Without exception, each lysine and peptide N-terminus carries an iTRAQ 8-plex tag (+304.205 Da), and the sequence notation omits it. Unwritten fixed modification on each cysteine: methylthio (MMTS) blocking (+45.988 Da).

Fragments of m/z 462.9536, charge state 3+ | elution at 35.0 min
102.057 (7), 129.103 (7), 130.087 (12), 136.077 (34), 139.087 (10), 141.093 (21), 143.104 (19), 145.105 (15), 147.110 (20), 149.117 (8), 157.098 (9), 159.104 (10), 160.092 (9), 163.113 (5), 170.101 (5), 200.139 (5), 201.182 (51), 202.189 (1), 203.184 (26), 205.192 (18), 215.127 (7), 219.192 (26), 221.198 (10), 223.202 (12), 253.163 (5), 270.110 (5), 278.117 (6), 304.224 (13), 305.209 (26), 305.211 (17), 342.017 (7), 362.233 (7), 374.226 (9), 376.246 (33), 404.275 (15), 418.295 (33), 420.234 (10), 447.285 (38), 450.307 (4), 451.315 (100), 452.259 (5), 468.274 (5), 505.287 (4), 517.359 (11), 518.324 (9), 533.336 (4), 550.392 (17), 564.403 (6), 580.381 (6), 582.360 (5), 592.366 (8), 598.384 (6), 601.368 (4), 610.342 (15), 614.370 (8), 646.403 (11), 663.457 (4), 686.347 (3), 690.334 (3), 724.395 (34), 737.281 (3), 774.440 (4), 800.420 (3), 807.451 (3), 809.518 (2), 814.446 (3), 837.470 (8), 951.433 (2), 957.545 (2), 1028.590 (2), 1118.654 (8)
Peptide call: AAYNLVK
Chance of being right: 0.99
Runners-up: -
PTMs: only the fixed ones; Chemical formula: C50[13C]14H107N15[15N]2O16; Calculated mass: 1385.8492 Da; Precursor error: -7.4 ppm; Backbone bonds with an ion: 6 of 6; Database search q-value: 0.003; Stretches of unproven order: none
Explained peaks:
136.08 → imm Y
305.21 → intact tag
376.25 → b1+
447.29 → b2+
451.32 → y1+
550.39 → y2+
582.36 → a3+
610.34 → b3+
663.46 → y3+
724.40 → b4+
837.47 → b5+

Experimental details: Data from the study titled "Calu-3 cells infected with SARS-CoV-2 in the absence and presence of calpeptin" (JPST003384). Origin (species): Homo sapiens. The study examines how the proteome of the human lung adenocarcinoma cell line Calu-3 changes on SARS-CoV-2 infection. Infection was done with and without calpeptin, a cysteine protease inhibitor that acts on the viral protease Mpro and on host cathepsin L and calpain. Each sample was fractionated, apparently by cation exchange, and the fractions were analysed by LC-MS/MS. Recorded for this sample: strain: Calu-3; material: cells. Proteins were cut into peptides with trypsin. Source instrument: TripleTOF 5600.